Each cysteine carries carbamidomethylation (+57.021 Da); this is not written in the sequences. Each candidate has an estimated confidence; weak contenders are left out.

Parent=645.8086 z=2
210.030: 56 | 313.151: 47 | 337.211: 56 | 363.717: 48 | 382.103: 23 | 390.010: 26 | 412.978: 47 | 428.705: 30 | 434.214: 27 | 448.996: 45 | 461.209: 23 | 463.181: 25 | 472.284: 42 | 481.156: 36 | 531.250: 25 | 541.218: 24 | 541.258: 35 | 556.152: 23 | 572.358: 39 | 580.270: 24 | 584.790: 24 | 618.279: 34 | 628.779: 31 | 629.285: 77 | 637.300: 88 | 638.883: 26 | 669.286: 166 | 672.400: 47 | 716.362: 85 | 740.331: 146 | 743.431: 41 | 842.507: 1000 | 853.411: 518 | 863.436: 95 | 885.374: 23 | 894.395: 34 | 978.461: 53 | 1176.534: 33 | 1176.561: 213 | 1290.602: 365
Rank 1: NPTN[Deamidated]FNVDNVR
Confidence: 0.65
Runners-up: something unlisted - 0.35
Fragment ions: 716.362: y6 | 863.436: y7 | 978.461: y8 | 1176.561: y10 | 313.151: b3 | 531.250: y9-H2O++ | 580.270: y10-NH3++ | 885.374: b8-H2O | 637.300: prec-NH3++ | 1290.602: prec

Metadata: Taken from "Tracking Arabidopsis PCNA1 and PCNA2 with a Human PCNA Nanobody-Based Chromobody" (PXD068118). The material is from Arabidopsis thaliana. The digesting enzyme was trypsin. Spectra were acquired on timsTOF Pro 2.